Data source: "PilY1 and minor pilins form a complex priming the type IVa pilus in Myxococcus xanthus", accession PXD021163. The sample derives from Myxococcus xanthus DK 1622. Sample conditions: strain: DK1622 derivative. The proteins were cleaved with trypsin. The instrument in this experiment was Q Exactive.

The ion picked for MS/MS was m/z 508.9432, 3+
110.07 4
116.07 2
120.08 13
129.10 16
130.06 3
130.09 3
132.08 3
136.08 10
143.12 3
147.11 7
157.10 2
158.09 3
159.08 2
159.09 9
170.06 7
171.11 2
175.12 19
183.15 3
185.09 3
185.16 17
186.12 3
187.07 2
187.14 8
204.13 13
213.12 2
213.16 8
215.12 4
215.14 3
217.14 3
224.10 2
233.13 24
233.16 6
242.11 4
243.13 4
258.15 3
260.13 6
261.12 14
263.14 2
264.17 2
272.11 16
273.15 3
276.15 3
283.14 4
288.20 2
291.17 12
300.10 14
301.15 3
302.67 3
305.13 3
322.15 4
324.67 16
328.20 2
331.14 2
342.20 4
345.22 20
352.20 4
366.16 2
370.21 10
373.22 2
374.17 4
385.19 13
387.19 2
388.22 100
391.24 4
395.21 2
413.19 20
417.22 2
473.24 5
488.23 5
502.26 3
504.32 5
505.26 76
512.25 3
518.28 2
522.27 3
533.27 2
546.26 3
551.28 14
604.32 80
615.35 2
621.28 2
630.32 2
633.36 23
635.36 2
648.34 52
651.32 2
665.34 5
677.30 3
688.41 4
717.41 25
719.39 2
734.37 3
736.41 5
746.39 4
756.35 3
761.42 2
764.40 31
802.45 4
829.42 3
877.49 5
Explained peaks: 147.11 -> y1+ +K; 204.13 -> y2+ +G; 291.17 -> y3+ +S; 388.22 -> y4+ +P; 551.28 -> y5+ +Y; 648.34 -> y6+ +P; 324.67 -> y6++; 761.42 -> y7+ +L; 391.24 -> b3+ +KYV; 504.32 -> b4+ +L; 633.36 -> b5+ +E; 764.40 -> b6+ +M; 877.49 -> b7+ +L; 129.10 -> y1-H2O+; 130.09 -> y1-NH3+; 186.12 -> y2-H2O+; 273.15 -> y3-H2O+; 370.21 -> y4-H2O+; 533.27 -> y5-H2O+; 630.32 -> y6-H2O+; 373.22 -> b3-H2O+; 615.35 -> b5-H2O+; 746.39 -> b6-H2O+; 264.17 -> a2+; 736.41 -> a6+; 224.10 -> internal PSG-H2O; 242.11 -> internal PSG; 342.20 -> internal VLE; 374.17 -> internal LEM; 473.24 -> internal VLEM; 136.08 -> imm Y
Proposed peptide: KYVLEMLPYPSGK (confidence 99%)
Modifications: none | Molecular formula: C72H113N15O19S | Mass error: +1.3 ppm | Explained intensity: 41% | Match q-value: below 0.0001 | Protein: Leucine--tRNA ligase (leuS, Q1D366) | Residues: 35-47 | Organism: Myxococcus xanthus